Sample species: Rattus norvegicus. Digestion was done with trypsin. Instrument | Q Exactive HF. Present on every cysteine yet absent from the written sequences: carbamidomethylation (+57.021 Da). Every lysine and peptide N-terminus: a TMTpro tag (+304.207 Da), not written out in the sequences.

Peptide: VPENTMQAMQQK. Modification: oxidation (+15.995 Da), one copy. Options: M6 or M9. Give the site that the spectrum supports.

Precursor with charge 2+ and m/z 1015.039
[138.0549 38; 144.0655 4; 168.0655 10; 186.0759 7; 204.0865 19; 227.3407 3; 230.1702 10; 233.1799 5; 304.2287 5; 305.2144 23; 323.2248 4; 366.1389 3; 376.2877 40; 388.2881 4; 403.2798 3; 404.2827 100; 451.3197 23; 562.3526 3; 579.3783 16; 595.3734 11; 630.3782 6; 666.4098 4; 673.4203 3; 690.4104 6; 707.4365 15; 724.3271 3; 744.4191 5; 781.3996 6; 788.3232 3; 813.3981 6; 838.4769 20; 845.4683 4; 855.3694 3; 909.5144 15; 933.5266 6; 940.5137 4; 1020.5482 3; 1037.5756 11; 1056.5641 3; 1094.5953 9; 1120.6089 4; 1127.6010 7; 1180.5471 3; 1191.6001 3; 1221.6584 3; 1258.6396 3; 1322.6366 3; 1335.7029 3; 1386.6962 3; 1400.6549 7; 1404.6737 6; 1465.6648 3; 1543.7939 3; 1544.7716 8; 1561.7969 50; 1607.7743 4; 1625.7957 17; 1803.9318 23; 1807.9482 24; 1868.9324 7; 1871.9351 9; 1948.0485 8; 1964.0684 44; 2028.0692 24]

The signal assigned to y4 at 838.4769, y5 at 909.5144 and y6 at 1037.5756 is compatible with M6 and not with M9. It is on M6, making the peptide VPENTM(ox)QAMQQK.

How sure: 99%
Annotated peaks:
305.2144  cleaved tag
376.2877  a1
404.2827  b1
451.3197  y1
562.3526  y2-NH3
579.3783  y2
630.3782  b3
690.4104  y3-NH3
707.4365  y3
744.4191  b4
781.3996  y11-CH4SO(2+)
813.3981  y11(2+)
838.4769  y4
845.4683  b5
909.5144  y5
1020.5482  y6-NH3
1037.5756  y6
1056.5641  b7-CH4SO
1120.6089  y7-CH4SO
1127.6010  b8-CH4SO
1191.6001  b8
1221.6584  y8-CH4SO
1258.6396  b9-CH4SO
1322.6366  b9
1335.7029  y9-CH4SO
1386.6962  b10-CH4SO
1561.7969  y11-CH4SO
1607.7743  y11-H2O
1625.7957  y11